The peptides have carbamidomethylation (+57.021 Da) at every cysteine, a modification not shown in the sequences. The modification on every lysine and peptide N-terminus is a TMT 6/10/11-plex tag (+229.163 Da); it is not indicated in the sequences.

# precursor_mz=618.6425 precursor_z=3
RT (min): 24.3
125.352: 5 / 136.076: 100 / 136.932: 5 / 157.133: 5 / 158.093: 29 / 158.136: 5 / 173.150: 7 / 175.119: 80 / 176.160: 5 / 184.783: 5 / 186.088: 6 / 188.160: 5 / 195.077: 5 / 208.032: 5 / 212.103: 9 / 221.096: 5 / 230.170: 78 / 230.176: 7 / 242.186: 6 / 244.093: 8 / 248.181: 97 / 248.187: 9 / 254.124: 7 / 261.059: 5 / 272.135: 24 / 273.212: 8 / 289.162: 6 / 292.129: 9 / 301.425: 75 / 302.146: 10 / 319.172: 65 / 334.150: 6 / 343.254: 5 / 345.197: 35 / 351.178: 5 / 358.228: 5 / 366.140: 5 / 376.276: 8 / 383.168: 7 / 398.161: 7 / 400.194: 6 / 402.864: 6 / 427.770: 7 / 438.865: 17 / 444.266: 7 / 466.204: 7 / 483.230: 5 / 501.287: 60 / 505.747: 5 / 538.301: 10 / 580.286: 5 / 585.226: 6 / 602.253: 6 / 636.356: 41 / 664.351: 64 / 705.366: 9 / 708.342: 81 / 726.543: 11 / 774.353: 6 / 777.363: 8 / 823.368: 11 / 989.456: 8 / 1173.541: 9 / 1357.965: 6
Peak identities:
136.08 → imm(Y)
158.09 → y1-NH3+
175.12 → y1+
212.10 → int(PN)
230.17 → tag ion
244.09 → int(DGA)
272.14 → y2-NH3+
289.16 → y2+
292.13 → int(YQ)
345.20 → b1+
400.19 → y3-NH3+
444.27 → b2+
483.23 → int(PNRD)
501.29 → b3+
580.29 → y4+
636.36 → a4+
664.35 → b4+
708.34 → y6+
823.37 → y7+
1173.54 → y10-NH3+
Proposed sequence: DVGYPNRDGAYQNR
Estimated confidence: 0.99
Monoisotopic mass: 1852.9019 Da; Precursor mass error: +2.0 ppm; Bonds covered: 9 of 13; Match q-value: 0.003; Protein: IQ motif and SEC7 domain-containing protein 2 (Iqsec2, Q5DU25); Organism: Mus musculus; Observed mass: 1852.906 Da

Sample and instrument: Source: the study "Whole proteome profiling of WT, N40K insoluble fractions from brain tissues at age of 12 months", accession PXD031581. The sample material stems from Mus musculus. Hippocampus extracted with RIPA; insoluble pellet in 8 M urea/2% SDS, in-gel digestion, TMT labeling, basic pH RP-HPLC into 80 fractions, 2.5 h C18 nanoLC gradient, Q Exactive HF data-dependent MS/MS. Sample details: run type: fraction series; material: hippocampus; time: 12 months of age; extract: RIPA-insoluble fraction (8 M urea, 2% SDS); tmt mix: wild type and N40K transgenic; fraction: 28. Proteolysis: trypsin. Instrument: Q Exactive HF, HCD.